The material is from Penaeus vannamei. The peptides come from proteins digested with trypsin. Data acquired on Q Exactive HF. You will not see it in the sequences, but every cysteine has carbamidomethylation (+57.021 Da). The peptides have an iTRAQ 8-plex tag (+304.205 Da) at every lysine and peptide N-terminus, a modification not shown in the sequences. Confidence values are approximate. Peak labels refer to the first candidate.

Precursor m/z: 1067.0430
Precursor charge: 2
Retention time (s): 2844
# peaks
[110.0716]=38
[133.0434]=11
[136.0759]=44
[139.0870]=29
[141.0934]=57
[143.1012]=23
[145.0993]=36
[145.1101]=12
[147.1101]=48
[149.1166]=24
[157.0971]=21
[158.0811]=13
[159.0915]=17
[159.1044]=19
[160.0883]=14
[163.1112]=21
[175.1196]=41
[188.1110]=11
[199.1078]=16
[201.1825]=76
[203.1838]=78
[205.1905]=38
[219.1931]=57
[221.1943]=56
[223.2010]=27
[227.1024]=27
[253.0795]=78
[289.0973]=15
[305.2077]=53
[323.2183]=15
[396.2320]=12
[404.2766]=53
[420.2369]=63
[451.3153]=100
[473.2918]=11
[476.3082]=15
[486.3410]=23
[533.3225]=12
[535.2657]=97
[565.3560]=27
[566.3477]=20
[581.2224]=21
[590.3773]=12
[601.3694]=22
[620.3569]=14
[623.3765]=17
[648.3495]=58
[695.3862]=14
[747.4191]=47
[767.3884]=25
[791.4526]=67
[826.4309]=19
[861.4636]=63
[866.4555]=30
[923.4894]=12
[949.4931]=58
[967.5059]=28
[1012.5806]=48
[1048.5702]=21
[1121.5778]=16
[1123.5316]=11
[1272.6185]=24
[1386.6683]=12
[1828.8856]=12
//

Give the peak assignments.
{"y1": 451.3153, "y2": 566.3477, "y3": 695.3862, "y4": 826.4309, "y7": 1272.6185, "y8": 1386.6683, "b1": 420.2369, "b2": 535.2657, "b3": 648.3495, "b4": 747.4191, "b5": 861.4636, "b7": 1121.5778, "a3": 620.3569, "imm. Y": 136.0759, "imm. W": 159.0915}

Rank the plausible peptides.
DDLVNPYWMEDK
Posterior probability: 99%

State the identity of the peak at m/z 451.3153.
mz=451.3153; ion=y1; description=the last residue (K), charge 1+

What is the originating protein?
chitin synthase (C7M84_016262, A0A423SNI8), residues 1151 to 1162.

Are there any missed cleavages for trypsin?
None.

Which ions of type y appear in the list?
y1, y2, y3, y4, y7 and y8.